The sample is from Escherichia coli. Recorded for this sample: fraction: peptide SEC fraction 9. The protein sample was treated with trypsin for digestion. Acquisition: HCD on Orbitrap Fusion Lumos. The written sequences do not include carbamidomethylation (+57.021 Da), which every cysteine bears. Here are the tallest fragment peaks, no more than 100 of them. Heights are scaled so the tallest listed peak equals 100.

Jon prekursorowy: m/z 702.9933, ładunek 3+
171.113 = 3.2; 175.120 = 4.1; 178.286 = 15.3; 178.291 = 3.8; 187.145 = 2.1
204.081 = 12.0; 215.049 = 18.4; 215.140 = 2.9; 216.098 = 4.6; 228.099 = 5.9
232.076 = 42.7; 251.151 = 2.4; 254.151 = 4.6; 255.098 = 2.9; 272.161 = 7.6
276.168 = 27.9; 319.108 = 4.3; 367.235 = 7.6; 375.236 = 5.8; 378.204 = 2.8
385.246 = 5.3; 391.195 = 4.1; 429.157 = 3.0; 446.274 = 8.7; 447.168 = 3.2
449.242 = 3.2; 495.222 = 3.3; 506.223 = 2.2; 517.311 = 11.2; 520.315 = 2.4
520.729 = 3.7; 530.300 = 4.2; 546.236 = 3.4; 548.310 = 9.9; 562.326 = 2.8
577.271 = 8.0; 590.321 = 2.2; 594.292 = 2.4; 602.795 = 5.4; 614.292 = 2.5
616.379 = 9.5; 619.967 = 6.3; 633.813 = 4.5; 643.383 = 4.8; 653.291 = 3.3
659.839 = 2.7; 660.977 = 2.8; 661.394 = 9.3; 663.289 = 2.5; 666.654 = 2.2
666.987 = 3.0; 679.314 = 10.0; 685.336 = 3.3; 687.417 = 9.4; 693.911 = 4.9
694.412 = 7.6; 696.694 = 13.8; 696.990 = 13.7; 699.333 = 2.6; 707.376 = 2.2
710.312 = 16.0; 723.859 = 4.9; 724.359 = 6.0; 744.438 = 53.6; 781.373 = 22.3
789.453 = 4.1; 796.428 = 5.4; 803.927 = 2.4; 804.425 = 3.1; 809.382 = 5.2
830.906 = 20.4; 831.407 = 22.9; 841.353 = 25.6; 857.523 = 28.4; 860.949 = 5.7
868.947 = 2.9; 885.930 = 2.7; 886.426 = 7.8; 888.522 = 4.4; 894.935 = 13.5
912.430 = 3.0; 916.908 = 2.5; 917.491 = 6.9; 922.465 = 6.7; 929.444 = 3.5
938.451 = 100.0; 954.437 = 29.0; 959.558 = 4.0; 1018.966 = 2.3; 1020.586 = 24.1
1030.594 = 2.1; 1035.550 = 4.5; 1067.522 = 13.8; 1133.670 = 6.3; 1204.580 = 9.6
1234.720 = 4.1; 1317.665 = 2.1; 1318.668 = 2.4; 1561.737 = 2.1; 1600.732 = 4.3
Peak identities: 175.120 is y1 | 204.081 is a2 | 216.098 is SQ internal | 232.076 is b2 | 251.151 is LH internal | 276.168 is y2 | 319.108 is b3 | 391.195 is y3 | 429.157 is b4-H2O | 447.168 is b4 | 495.222 is DELH internal | 506.223 is y4 | 520.729 is b9++ | 546.236 is b5 | 577.271 is b10++ | 602.795 is y10++ | 633.813 is b11++ | 653.291 is y5 | 679.314 is y17+++ | 696.990 is prec-H2O+++ | 699.333 is b12++ | 710.312 is y6 | 723.859 is y12++ | 724.359 is y12++ iso1 | 781.373 is y13++ | 830.906 is y14++ | 831.407 is y14++ iso1 | 841.353 is y7 | 885.930 is y15-H2O++ | 886.426 is y15-NH3++ | 894.935 is y15++ | 929.444 is y16-H2O++ | 938.451 is y16++ | 954.437 is y8 | 1067.522 is y9 | 1204.580 is y10 | 1317.665 is y11 | 1318.668 is y11 iso1 | 1561.737 is y13
Peptide: ACSQVDELHIIMGFDDTR 99%
Modified residues: only the fixed ones | Theoretical neutral mass: 2105.9510 Da | Error: +3.3 ppm | Matched intensity: 54% | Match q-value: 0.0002 | Protein: Trifunctional NAD biosynthesis/regulator protein NadR (nadR, P27278) | Measured neutral mass: 2105.958 Da